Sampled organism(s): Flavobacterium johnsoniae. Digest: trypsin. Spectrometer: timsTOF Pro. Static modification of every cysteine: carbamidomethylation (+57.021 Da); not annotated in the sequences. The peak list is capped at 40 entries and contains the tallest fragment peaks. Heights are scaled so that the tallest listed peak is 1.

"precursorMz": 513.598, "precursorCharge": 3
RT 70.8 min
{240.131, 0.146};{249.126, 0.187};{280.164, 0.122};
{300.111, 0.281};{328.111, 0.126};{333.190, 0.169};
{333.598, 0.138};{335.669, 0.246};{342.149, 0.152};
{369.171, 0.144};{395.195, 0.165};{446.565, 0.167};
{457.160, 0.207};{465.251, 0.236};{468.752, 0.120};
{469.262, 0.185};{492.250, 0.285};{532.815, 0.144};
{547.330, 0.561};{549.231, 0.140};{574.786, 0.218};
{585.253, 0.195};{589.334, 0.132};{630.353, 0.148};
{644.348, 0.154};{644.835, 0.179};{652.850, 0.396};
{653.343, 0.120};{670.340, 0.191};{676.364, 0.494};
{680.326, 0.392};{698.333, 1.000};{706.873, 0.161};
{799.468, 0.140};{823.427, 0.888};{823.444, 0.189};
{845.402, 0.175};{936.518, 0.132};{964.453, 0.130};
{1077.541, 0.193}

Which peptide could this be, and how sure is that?
1) ESEEKIFETLWK [confident, 99%]

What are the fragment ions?
333.190: y2, 547.330: y4, 676.364: y5, 823.427: y6, 936.518: y7, 532.815: y8^2, 652.850: y10-18^2, 653.343: y10-17^2, 328.111: b3-18, 457.160: b4-18, 585.253: b5-18, 698.333: b6-18, 845.402: b7-18

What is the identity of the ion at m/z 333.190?
At m/z 333.190: y2, corresponding to the last 2 residues (WK), charge 1+.

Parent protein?
Kdo domain containing protein (SAMN05444388_105263, A0A1M5P7I4), residues 220 to 231.

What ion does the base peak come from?
The peak at m/z 698.333 is assigned to b6-18, which represents the first 6 residues (ESEEKI), charge 1+ after loss of water.